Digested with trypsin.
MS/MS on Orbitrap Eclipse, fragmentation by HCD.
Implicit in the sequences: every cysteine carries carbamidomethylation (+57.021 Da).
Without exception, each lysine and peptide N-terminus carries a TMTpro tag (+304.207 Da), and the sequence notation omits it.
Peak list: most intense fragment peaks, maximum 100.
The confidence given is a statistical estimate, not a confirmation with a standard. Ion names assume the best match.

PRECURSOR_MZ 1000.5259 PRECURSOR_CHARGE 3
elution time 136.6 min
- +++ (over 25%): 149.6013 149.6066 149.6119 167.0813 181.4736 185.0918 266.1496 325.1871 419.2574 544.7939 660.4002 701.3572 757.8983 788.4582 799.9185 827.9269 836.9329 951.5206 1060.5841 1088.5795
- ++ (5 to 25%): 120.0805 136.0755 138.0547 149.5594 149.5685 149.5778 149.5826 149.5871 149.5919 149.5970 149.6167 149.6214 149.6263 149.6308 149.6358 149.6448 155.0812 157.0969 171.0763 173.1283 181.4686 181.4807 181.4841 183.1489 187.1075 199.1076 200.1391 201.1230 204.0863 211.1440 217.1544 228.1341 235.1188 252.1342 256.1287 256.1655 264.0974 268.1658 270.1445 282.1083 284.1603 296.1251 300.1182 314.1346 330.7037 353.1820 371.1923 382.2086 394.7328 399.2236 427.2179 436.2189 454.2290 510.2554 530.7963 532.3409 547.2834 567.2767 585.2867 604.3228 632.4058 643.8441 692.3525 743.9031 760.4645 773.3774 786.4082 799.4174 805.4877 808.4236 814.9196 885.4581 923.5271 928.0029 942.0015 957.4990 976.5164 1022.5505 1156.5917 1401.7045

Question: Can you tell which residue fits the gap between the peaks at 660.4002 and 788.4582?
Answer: The observed gap, 128.0580, agrees with the residue mass of glutamine (Q), 128.0586.

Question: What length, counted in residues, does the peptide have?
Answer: Residue count: 25.

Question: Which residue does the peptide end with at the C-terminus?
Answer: Valine (V)

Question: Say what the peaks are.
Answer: 136.08: Y immonium | 155.08: internal GP | 157.10: internal PS-CO | 167.08: internal PS-H2O | 173.13: internal LS-CO | 183.15: internal PL-CO | 185.09: internal PS | 187.11: internal SV | 199.11: internal PT | 200.14: internal LN-CO | 201.12: internal LS | 211.14: internal PL | 217.15: y2 | 228.13: internal LN | 235.12: internal HP | 256.13: internal TGP | 266.15: internal PSV-H2O | 268.17: internal GPL | 282.11: internal SDP-H2O | 284.16: internal PSV | 296.13: internal PTD-H2O | 300.12: internal SDP | 314.13: internal PTD | 325.19: internal PLN | 371.19: internal PSVS | 382.21: internal GPLN | 419.26: b1 | 427.22: internal PTDI | 532.34: b2 | 544.79: b6 2+ | 585.29: internal PTDITG | 632.41: a3 | 643.84: b8 2+ | 660.40: b3 | 692.35: b9-H2O 2+ | 701.36: b9 2+ | 757.90: b10 2+ | 760.46: a4 | 788.46: b4 | 799.42: b11-H2O 2+ | 799.92: b11-H2O 2+ isotope | 808.42: b11 2+ | 827.93: b12-H2O 2+ | 836.93: b12 2+ | 885.46: b13 2+ | 923.53: a5 | 942.00: b14 2+ | 951.52: b5 | 1060.58: a6 | 1088.58: b6 | 1156.59: b18 2+ | 1401.70: b9

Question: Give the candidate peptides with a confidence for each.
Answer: NLQQYHPTDITGPLNLSDPSVSTVV (very strong, 99%)

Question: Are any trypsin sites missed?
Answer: No site was missed.

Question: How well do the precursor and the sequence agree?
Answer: Calc. m/z 1000.5263, error -0.4 ppm.

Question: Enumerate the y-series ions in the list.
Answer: y2.